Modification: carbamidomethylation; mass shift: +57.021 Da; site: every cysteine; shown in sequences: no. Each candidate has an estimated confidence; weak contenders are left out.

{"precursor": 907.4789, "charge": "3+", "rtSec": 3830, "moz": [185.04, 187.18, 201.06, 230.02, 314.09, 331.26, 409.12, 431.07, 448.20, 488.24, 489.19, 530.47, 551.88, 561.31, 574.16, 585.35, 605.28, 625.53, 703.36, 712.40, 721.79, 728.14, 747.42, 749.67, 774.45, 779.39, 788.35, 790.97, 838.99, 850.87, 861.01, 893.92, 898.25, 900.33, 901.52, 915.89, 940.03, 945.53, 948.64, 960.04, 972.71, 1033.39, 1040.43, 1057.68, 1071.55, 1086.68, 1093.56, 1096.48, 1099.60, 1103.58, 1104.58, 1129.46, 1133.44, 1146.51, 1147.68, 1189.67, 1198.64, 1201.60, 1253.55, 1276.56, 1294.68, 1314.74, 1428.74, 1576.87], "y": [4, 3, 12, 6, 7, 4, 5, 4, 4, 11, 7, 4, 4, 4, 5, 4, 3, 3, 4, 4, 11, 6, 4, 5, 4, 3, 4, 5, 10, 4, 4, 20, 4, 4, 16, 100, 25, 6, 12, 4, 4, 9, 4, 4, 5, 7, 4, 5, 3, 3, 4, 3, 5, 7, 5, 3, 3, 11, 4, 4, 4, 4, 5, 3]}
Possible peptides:
  AELQADYQNLFLIDNALNILETAK [almost certain, 99%]
PTMs: none; Elemental formula: C122H194N30O40; Theoretical neutral mass: 2719.4069 Da; Matched intensity: 19%; Bond coverage: 11 of 23; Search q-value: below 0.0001; Protein's organism: Nitrosopumilus maritimus; Order not shown by the fragments: A1-E2, Q4-A5, D6-N9, F11-L12, N15-L17, N18-I19, E21-K24
Peak assignments: {"b2": 201.06, "y11": 1201.60, "b9": 1033.39, "y10": 1086.68, "b3": 314.09, "b10": 1146.51, "b19-H2O++": 1071.55, "b10 M+1": 1147.68, "y7": 788.35, "y5": 561.31, "y12": 1314.74, "b11-NH3": 1276.56, "y19++": 1104.58, "y4": 448.20, "b10-NH3": 1129.46}

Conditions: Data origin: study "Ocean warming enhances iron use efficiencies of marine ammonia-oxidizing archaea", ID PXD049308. This one is from Nitrosopumilus maritimus SCM1. The sample was digested using trypsin. MS/MS acquired on Orbitrap Fusion. Fragment tolerance: 0.5 m/z.